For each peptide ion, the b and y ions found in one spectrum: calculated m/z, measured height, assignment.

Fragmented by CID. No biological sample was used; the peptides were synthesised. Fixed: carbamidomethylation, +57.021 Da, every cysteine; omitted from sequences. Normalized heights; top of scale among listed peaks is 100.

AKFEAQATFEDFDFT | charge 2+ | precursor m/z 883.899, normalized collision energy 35
267.134	6	y2
347.208	3	b3
382.161	3	y3
476.250	18	b4
529.229	10	y4
547.287	16	b5
619.788	4	b11++
644.256	8	y5
675.346	36	b6
693.322	8	b12++
746.383	50	b7
750.836	61	b13++
773.299	23	y6
824.370	100	b14++
847.431	54	b8
848.380	19	y14++
920.367	32	y7
994.499	49	b9
1021.415	29	y8
1092.452	26	y9
1123.542	47	b10
1220.511	17	y10
1238.569	27	b11
1291.548	14	y11
1385.637	31	b12
1420.590	2	y12
1500.664	46	b13
1567.659	7	y13

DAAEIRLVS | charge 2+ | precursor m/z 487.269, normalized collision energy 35
187.071	4	b2
258.108	4	b3
385.214	8	b7++
387.151	6	b4
394.237	4	y7++
429.756	4	y8++
434.748	100	b8++
474.303	6	y4
500.235	2	b5
587.388	8	y5
656.336	2	b6
716.430	6	y6
769.420	9	b7
787.467	4	y7
868.489	8	b8

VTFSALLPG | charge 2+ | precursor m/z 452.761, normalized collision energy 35
173.092	29	y2
286.176	24	y3
435.224	100	b4
470.297	52	y5
619.345	29	b6
732.429	33	b7
829.482	5	b8

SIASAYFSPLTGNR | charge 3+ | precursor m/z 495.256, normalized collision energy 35
173.595	25	y3++
175.119	3	y1
201.123	31	b2
272.160	8	b3
329.188	10	y6++
346.183	3	y3
359.193	3	b4
372.704	8	y7++
430.230	11	b5
446.238	7	y8++
447.231	15	y4
527.769	10	y9++
560.315	5	y5
563.288	5	y10++
593.293	7	b6
606.804	11	y11++
642.323	100	y12++
657.368	10	y6
740.361	5	b7
744.400	3	y7
827.393	10	b8
891.468	5	y8